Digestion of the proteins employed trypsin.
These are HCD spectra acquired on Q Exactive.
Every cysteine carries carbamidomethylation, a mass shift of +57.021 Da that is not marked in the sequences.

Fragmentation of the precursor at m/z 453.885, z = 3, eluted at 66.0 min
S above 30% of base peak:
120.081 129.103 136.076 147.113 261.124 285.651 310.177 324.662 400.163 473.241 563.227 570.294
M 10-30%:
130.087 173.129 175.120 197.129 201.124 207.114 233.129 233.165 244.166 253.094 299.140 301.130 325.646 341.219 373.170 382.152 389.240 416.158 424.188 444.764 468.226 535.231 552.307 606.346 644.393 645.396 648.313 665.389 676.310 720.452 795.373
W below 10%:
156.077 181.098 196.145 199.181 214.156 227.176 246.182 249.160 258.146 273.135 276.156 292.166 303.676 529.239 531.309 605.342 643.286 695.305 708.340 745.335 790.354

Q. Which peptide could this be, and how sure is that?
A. FDHYLNPYYK, probability 0.99

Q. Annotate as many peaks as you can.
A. 120.081 [immonium F], 129.103 [y1-H2O], 130.087 [y1-NH3], 136.076 [immonium Y], 147.113 [y1], 233.129 [PY-CO internal], 253.094 [DH internal], 261.124 [PY internal], 273.135 [HY-CO internal], 285.651 [y4++], 292.166 [y2-H2O], 301.130 [HY internal], 310.177 [y2], 382.152 [b3-H2O], 400.163 [b3], 416.158 [DHY internal], 424.188 [PYY internal], 473.241 [y3], 529.239 [DHYL internal], 535.231 [a4], 563.227 [b4], 570.294 [y4], 648.313 [a5], 676.310 [b5], 790.354 [b6]

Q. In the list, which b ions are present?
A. b3, b4, b5 and b6.

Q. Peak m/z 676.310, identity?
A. m/z 676.310 is b5: the first 5 residues (FDHYL), charge 1+.